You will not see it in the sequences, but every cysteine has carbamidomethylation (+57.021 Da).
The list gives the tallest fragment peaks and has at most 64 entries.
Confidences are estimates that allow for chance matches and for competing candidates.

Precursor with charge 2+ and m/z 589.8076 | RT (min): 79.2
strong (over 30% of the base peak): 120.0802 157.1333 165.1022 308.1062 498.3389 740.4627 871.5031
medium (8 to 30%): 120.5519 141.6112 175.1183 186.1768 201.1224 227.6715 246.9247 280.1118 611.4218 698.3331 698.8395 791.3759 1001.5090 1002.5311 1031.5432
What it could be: {"FCMELPLLR": "99%"}
Molecular formula: C53H87N13O13S2; Calculated monoisotopic mass: 1177.5988 Da; Precursor error: +1.6 ppm; Explained intensity: 58%; Organism: Homo sapiens; Precursor neutral mass: 1177.601 Da; Stretches of unproven order: P6-L8
Fragment ions:
871.50,y7
120.08,F immonium
740.46,y6
498.34,y4
308.11,b2
611.42,y5
280.11,a2
1031.54,y8
175.12,y1

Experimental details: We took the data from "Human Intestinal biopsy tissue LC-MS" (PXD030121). This one is from Homo sapiens. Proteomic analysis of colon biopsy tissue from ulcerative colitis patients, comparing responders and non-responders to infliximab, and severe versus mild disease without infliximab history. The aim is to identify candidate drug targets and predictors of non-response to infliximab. Sample conditions: material: colon biopsy tissue; clinical group: severe ulcerative colitis; treatment: none (no infliximab history). For digestion, trypsin was used. Setup: Orbitrap Exploris 480, HCD.